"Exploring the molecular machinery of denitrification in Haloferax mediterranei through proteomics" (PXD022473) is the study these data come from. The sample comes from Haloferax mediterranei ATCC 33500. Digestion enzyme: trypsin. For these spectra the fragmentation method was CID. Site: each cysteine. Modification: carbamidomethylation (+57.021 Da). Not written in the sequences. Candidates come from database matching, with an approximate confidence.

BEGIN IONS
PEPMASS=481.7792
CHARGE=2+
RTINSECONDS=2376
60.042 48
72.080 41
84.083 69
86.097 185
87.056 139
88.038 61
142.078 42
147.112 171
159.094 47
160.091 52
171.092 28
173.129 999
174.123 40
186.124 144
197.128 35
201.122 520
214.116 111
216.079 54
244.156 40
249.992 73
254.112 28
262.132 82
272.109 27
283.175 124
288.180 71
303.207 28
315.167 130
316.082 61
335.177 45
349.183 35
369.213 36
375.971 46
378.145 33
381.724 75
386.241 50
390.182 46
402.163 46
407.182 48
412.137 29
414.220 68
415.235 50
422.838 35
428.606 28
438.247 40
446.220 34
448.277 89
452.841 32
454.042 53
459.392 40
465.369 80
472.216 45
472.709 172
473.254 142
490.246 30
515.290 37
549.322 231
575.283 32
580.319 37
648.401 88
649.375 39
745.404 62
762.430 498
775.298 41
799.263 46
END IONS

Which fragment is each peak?
147.11 -> y1; 448.28 -> y4; 549.32 -> y5; 648.40 -> y6; 762.43 -> y7; 381.72 -> y7 2+; 201.12 -> b2; 315.17 -> b3; 515.29 -> b5; 745.40 -> y7-NH3; 173.13 -> a2; 72.08 -> imm. V; 86.10 -> imm. L/I; 87.06 -> imm. N

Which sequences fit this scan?
SLNVTTSIK [firm]

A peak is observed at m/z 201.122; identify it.
The ion observed at m/z 201.122 is b2. It represents the first 2 residues (SL), charge 1+.

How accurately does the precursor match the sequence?
Expected m/z 481.7795; deviation -0.6 ppm.

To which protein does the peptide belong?
DUF7847 domain-containing protein (HFX_2203, I3R6N2), residues 2 to 10.